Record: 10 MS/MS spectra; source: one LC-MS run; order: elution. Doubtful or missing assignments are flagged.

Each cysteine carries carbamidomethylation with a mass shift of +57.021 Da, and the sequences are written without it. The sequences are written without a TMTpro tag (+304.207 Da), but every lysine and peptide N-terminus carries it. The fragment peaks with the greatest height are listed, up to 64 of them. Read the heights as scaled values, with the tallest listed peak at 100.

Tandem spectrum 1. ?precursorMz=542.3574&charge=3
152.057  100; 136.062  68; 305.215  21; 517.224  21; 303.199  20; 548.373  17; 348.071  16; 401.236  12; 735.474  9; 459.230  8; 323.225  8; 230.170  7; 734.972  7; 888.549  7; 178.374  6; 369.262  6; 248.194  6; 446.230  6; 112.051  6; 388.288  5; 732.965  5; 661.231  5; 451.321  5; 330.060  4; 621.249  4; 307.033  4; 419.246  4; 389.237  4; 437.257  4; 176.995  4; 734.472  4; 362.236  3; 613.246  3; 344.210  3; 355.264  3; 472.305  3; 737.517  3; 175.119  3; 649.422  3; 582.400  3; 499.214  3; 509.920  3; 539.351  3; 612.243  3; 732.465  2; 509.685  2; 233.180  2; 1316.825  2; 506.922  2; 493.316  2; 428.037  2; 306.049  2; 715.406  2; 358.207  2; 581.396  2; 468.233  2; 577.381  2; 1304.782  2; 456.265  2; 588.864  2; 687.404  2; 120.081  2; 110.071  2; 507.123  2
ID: KPAATPK
Probability: 0.90
Matched peaks: 305.215 is intact tag, 369.262 is b1++, 451.321 is y1, 539.351 is b5++, 548.373 is y2, 649.422 is y3, 737.517 is b1, 888.549 is y6

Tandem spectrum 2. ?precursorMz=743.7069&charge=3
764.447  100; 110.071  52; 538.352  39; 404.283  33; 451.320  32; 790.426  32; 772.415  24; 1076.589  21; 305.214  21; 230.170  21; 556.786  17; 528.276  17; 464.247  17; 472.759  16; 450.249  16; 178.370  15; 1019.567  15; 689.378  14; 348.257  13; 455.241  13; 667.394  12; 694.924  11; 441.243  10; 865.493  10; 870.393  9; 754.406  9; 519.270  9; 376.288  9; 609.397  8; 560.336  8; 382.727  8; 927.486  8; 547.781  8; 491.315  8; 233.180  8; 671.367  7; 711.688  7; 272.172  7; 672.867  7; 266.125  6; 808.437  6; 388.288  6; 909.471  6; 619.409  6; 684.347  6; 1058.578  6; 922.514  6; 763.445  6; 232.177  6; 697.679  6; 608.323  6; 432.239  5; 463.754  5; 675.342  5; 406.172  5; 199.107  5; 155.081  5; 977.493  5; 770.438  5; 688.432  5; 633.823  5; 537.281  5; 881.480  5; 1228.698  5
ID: VSS[+79.9663]ETHQGPGTPESK
Probability: 0.95
Matched peaks: 110.071 is imm. H, 155.081 is int GP, 199.107 is int TP, 266.125 is int HQ, 305.214 is intact tag, 376.288 is a1, 382.727 is y4++, 404.283 is b1, 451.320 is y1, 464.247 is b6-H3PO4++, 491.315 is b2, 528.276 is b7-H3PO4++, 538.352 is y2, 556.786 is b8-H3PO4++, 560.336 is b3-H3PO4, 633.823 is b10-H3PO4++, 667.394 is y3, 684.347 is b11-H3PO4++, 689.378 is b4-H3PO4, 764.447 is y4, 790.426 is b5-H3PO4, 865.493 is y5, 870.393 is b5-H2O, 922.514 is y6, 927.486 is b6-H3PO4, 1019.567 is y7, 1058.578 is y8-H2O, 1076.589 is y8

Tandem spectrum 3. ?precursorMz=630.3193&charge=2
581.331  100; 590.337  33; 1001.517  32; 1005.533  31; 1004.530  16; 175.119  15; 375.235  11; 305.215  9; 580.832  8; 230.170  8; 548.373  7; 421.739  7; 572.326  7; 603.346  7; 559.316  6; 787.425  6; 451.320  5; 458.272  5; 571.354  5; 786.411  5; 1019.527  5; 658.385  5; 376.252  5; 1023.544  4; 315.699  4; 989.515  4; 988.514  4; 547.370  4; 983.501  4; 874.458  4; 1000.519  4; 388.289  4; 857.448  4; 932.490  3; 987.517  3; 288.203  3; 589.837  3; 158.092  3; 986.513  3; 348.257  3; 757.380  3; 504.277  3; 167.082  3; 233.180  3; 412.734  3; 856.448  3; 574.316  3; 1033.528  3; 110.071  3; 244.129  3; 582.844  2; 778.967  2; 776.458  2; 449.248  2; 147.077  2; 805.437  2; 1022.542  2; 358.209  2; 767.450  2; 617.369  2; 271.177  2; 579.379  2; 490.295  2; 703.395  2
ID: AGGS[+79.9663]VESLR
Probability: 0.99
Matched peaks: 158.092 is y1-NH3, 175.119 is y1, 244.129 is y4-NH3++, 271.177 is y2-NH3, 288.203 is y2, 305.215 is intact tag, 348.257 is a1, 358.209 is y3-NH3, 375.235 is y3, 376.252 is b1, 490.295 is b3, 504.277 is y4, 559.316 is b4-H3PO4, 581.331 is precursor-H3PO4++, 603.346 is y5, 658.385 is b5-H3PO4, 786.411 is y8-H3PO4, 787.425 is b6-H3PO4, 874.458 is b7-H3PO4

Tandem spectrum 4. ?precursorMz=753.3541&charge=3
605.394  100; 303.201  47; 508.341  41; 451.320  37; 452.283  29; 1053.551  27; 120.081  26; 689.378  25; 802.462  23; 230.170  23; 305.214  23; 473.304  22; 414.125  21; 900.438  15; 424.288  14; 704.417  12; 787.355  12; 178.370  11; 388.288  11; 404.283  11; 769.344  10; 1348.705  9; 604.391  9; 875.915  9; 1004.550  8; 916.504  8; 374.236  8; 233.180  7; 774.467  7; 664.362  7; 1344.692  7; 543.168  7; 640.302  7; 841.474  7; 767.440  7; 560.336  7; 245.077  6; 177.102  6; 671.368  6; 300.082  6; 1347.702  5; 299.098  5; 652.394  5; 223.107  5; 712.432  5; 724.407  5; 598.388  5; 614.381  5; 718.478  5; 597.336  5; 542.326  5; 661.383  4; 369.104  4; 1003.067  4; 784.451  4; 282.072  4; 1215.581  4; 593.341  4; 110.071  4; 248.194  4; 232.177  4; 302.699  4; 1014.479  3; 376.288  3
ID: S[+79.9663]VSEINS[+79.9663]DDELPGK
Probability: 0.98
Matched peaks: 245.077 is int DE, 303.201 is y3++, 305.214 is intact tag, 451.320 is y1, 473.304 is b2-H3PO4, 508.341 is y2, 560.336 is b3-H3PO4, 605.394 is y3, 640.302 is b3-H2O, 689.378 is b4-H3PO4, 718.478 is y4, 769.344 is b4-H2O, 787.355 is b4, 802.462 is b5-H3PO4, 900.438 is b5, 916.504 is b6-H3PO4, 1014.479 is b6

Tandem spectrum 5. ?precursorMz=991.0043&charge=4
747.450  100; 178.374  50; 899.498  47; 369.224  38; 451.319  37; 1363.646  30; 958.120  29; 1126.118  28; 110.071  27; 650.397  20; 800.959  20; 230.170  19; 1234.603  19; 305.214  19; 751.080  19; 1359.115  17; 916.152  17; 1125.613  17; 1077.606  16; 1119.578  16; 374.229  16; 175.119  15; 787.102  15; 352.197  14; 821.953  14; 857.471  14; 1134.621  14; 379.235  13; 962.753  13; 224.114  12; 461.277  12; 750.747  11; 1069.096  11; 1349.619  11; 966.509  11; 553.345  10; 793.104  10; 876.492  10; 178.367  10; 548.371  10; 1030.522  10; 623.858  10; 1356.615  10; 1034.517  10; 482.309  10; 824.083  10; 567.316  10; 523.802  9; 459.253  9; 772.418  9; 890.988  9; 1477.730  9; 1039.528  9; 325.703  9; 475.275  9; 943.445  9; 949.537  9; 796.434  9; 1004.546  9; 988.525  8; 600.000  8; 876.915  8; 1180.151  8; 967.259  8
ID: REYPVPSLPTRQS[+79.9663]PLQNHLEDNEEPPALPPR
Probability: 0.98
Matched peaks: 110.071 is imm. H, 175.119 is y1, 305.214 is intact tag, 325.703 is y6++, 352.197 is y3-NH3, 369.224 is y3, 374.229 is y7++, 379.235 is int PPAL, 475.275 is b5++, 482.309 is y4, 523.802 is b6++, 553.345 is y5, 567.316 is b7++, 623.858 is b8++, 650.397 is y6, 747.450 is y7, 800.959 is b11++, 876.492 is y8, 899.498 is b13-H3PO4++, 949.537 is b5, 966.509 is precursor-H3PO4++++, 1119.578 is y10, 1125.613 is b17-H3PO4++, 1126.118 is b17-H3PO4++ isotope, 1234.603 is y11, 1363.646 is y12

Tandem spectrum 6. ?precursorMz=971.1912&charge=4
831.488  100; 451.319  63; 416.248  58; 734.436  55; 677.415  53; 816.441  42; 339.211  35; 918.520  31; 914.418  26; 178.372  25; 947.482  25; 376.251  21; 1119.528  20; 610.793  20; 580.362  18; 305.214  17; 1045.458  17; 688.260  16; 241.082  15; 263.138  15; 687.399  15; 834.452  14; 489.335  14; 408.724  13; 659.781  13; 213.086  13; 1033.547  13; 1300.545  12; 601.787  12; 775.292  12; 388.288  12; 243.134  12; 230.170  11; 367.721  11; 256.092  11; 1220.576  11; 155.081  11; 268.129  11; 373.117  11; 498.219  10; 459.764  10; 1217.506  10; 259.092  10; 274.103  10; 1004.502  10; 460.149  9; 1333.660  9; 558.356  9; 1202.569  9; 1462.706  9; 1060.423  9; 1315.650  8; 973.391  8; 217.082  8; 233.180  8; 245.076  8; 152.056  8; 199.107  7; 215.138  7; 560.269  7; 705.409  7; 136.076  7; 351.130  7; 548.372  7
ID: ALS[+79.9663]EEMGDTLEEGSASPTSPDCSLDSPGPEK
Probability: 0.99
Matched peaks: 155.081 is int PG, 199.107 is int PT, 213.086 is int PD, 215.138 is int TL, 217.082 is int DT, 241.082 is int EE-H2O, 243.134 is int LE, 256.092 is int GDT-H2O, 259.092 is int EE, 274.103 is int GDT, 305.214 is intact tag, 339.211 is y3++, 367.721 is y4++, 373.117 is int PDC, 376.251 is b1, 416.248 is y5++, 451.319 is y1, 459.764 is y6++, 460.149 is int SPDC, 489.335 is b2, 498.219 is int PTSPD, 558.356 is b3-H3PO4, 580.362 is y2, 677.415 is y3, 687.399 is b4-H3PO4, 688.260 is int PDCSLD, 734.436 is y4, 816.441 is b5-H3PO4, 831.488 is y5, 914.418 is b5, 918.520 is y6, 947.482 is b6-H3PO4, 1004.502 is b7-H3PO4, 1033.547 is y7, 1045.458 is b6, 1119.528 is b8-H3PO4, 1217.506 is b8, 1220.576 is b9-H3PO4, 1300.545 is b9-H2O, 1333.660 is b10-H3PO4, 1462.706 is b11-H3PO4

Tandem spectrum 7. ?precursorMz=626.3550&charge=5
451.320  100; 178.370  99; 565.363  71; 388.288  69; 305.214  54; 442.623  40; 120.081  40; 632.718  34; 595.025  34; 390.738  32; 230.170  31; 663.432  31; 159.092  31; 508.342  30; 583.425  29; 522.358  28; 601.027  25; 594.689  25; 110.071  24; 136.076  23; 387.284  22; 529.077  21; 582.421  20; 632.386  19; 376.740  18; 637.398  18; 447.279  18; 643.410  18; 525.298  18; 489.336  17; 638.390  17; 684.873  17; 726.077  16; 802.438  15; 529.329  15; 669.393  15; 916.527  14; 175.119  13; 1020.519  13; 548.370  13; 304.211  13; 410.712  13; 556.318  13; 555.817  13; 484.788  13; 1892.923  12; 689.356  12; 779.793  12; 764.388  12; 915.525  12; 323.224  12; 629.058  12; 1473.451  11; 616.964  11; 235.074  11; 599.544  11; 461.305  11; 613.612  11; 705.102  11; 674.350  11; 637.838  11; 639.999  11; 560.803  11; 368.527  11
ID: ALPGHLKPFETLLS[+79.9663]QNQGGK
Probability: 0.60
Could also be: ALPGHLKPFET[+79.9663]LLSQNQGGK [0.30]
Same sequence; the site is what is uncertain.
Matched peaks, assuming the first: 110.071 is imm. H, 120.081 is imm. F, 305.214 is intact tag, 390.738 is b5++, 442.623 is b7+++, 447.279 is b6++, 451.320 is y1, 489.336 is b2, 508.342 is y2, 565.363 is y3, 638.390 is b12+++, 643.410 is b4, 663.432 is b7++

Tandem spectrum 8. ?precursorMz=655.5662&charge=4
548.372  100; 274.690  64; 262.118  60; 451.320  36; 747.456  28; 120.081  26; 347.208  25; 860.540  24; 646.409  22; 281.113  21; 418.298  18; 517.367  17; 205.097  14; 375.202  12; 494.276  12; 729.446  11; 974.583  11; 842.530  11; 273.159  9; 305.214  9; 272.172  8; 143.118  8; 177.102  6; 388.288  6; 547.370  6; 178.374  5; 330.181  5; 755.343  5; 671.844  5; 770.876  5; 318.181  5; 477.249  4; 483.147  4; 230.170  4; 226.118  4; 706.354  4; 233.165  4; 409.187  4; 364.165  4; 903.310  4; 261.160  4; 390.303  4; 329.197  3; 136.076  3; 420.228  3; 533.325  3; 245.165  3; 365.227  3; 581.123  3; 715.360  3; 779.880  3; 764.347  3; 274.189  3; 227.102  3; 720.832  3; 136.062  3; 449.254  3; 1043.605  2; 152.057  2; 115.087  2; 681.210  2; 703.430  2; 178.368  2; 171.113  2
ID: IVETINS[+79.9663]DS[+79.9663]DSEFGIPK
Probability: 0.65
Could also be: IVETINS[+79.9663]DSDS[+79.9663]EFGIPK [0.15]; IVETINSDS[+79.9663]DS[+79.9663]EFGIPK [0.15]
Same sequence; the site is what is uncertain.
Matched peaks, assuming the first: 120.081 is imm. F, 143.118 is int GI-CO, 171.113 is int GI, 177.102 is int FG-CO, 205.097 is int FG, 274.690 is y2++, 305.214 is intact tag, 318.181 is int FGI, 390.303 is a1, 418.298 is b1, 451.320 is y1, 517.367 is b2, 548.372 is y2, 646.409 is b3, 729.446 is b4-H2O, 747.456 is b4, 842.530 is b5-H2O, 860.540 is b5, 974.583 is b6, 1043.605 is b7-H3PO4

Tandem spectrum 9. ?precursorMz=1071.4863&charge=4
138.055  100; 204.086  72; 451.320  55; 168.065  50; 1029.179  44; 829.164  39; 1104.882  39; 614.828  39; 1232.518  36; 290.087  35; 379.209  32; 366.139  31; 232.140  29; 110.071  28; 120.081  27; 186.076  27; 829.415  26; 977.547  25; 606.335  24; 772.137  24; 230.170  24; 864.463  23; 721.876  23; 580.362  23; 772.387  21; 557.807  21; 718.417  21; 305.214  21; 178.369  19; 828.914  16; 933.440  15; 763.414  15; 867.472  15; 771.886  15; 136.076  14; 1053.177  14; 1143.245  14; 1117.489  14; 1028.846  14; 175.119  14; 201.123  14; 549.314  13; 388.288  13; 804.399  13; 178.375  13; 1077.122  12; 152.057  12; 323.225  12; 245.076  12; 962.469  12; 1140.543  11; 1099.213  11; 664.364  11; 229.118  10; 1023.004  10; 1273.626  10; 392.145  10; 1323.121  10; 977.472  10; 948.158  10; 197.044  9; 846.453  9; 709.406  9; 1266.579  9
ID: SLEETLHNVDLS[+79.9663]S[+79.9663]DDELPRDEEALEDSAEEK
Probability: 0.85
Matched peaks: 110.071 is imm. H, 305.214 is intact tag, 451.320 is y1, 557.807 is b7++, 580.362 is y2, 614.828 is b8++, 664.364 is b9++, 709.406 is y3, 721.876 is b10++, 763.414 is b4, 846.453 is b5-H2O, 864.463 is b5, 867.472 is y5, 977.547 is b6

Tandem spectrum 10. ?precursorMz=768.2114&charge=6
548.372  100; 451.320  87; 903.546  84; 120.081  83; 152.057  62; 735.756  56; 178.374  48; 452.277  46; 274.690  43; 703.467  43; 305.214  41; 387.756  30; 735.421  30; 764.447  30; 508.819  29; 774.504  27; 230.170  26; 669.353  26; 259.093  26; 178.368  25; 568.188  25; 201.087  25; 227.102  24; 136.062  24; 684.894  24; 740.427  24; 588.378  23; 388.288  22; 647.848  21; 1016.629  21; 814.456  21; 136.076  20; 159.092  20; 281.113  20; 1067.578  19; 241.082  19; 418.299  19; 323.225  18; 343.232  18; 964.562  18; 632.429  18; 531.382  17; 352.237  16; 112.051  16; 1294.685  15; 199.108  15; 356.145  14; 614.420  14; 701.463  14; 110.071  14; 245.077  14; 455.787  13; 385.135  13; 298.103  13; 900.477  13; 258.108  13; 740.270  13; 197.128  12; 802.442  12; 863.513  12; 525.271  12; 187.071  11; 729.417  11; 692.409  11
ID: LLTAAELLLDYDTGS[+79.9663]EEAEEGAESSQEPVAHTVSEPK
Probability: 0.35
Could also be: LLTAAELLLDY[+79.9663]DTGSEEAEEGAESSQEPVAHTVSEPK [0.25]; LLTAAELLLDYDT[+79.9663]GSEEAEEGAESSQEPVAHTVSEPK [0.20]; LLTAAELLLDYDTGSEEAEEGAES[+79.9663]SQEPVAHTVSEPK [0.05]
Same sequence; the site is what is uncertain.
Matched peaks, assuming the first: 110.071 is imm. H, 136.076 is imm. Y, 258.108 is int EGA, 274.690 is y2++, 305.214 is intact tag, 418.299 is b1, 451.320 is y1, 531.382 is b2, 548.372 is y2, 614.420 is b3-H2O, 632.429 is b3, 684.894 is y10++, 703.467 is b4, 764.447 is y4, 774.504 is b5, 863.513 is y5, 900.477 is y14++, 903.546 is b6, 964.562 is y6, 1016.629 is b7

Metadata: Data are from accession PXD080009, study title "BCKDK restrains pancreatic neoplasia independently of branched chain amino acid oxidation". Origin (species): Mus musculus. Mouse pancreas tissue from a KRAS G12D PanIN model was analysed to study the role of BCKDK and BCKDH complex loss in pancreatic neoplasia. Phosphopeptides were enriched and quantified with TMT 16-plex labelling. Conditions of this sample: material: pancreas tissue; extract: phosphopeptide enrichment (Fe-NTA). The sample was digested using trypsin. The instrument in this experiment was Orbitrap Fusion Lumos; ions were fragmented by HCD.